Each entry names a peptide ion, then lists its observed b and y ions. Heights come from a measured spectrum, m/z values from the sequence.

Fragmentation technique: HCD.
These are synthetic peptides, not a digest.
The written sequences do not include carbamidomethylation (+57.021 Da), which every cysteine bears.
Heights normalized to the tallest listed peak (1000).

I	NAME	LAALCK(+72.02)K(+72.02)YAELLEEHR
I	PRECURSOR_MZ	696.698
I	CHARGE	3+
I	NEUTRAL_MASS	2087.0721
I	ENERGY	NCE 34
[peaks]
175.1190 882 = y1
185.1284 1000 = b2
256.1656 554 = b3
312.1779 609 = y2
342.1772 132 = y5(2+)
441.2205 416 = y3
570.2631 660 = y4
683.3471 860 = y5
780.4069 142 = y11(2+)
796.4312 594 = y6
925.4738 687 = y7
996.5109 762 = y8
1159.5742 899 = y9
1359.6903 646 = y10
1559.8064 146 = y11

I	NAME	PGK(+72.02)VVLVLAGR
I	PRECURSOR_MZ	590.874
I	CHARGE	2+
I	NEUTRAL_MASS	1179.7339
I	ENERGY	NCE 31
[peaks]
155.0815 141 = b2
175.1190 81 = y1
232.1404 83 = y2
303.1775 152 = y3
355.1976 1000 = b3
383.2471 12 = b7(2+)
416.2616 280 = y4
439.7891 6 = b8(2+)
454.2660 521 = b4
513.8372 34 = y9(2+)
515.3300 318 = y5
553.3344 209 = b5
628.4141 586 = y6
666.4185 109 = b6
727.4825 904 = y7
765.4869 46 = b7
826.5509 614 = y8
878.5710 12 = b8
949.6081 6 = b9
1006.6295 1 = b10
1026.6670 128 = y9
1083.6885 343 = y10

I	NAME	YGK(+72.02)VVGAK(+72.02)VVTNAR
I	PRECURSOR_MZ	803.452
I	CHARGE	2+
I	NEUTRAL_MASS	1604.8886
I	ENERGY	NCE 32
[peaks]
175.1190 161 = y1
221.0921 25 = b2
246.1561 60 = y2
360.1990 25 = y3
421.2082 1000 = b3
430.2534 6 = y7(2+)
461.2467 142 = y4
520.2766 233 = b4
560.3151 128 = y5
573.3319 8 = b10(2+)
619.3450 54 = b5
659.3835 107 = y6
676.3665 4 = b6
716.3958 6 = b13(2+)
721.9199 19 = y13(2+)
747.4036 6 = b7
859.4996 177 = y7
930.5367 102 = y8
947.5197 20 = b8
987.5582 919 = y9
1046.5880 5 = b9
1086.6266 584 = y10
1185.6949 288 = y11
1385.8110 12 = y12

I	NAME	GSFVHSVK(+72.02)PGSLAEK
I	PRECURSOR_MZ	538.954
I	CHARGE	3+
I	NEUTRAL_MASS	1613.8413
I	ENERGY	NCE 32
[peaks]
145.0608 206 = b2
147.1128 848 = y1
264.6319 5 = b5(2+)
276.1554 179 = y2
292.1292 38 = b3
347.1925 221 = y3
351.1951 174 = y7(2+)
451.2531 99 = y8(2+)
457.7402 20 = b8(2+)
460.2766 90 = y4
506.2665 96 = b9(2+)
528.2565 81 = b5
544.3033 36 = y10(2+)
547.3086 80 = y5
604.3301 129 = y6
612.8328 122 = y11(2+)
615.2885 117 = b6
701.3828 1000 = y7
714.3569 211 = b7
735.9012 25 = y13(2+)
901.4989 69 = y8
914.4730 49 = b8
1011.5258 10 = b9

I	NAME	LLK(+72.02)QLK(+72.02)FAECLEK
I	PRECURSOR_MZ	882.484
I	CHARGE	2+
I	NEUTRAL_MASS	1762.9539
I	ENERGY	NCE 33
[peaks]
147.1128 372 = y1
227.1754 1000 = b2
276.1554 130 = y2
389.2395 90 = y3
427.2915 567 = b3
508.3130 71 = b7(2+)
555.3501 224 = b4
1337.6770 122 = y10

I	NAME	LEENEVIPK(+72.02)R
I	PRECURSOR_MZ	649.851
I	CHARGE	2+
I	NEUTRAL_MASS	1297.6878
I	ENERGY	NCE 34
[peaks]
175.1190 948 = y1
243.1339 528 = b2
472.2878 1000 = y3
486.2195 129 = b4
585.3719 375 = y4
684.4403 240 = y5
813.4828 147 = y6
927.5258 77 = y7
1056.5684 169 = y8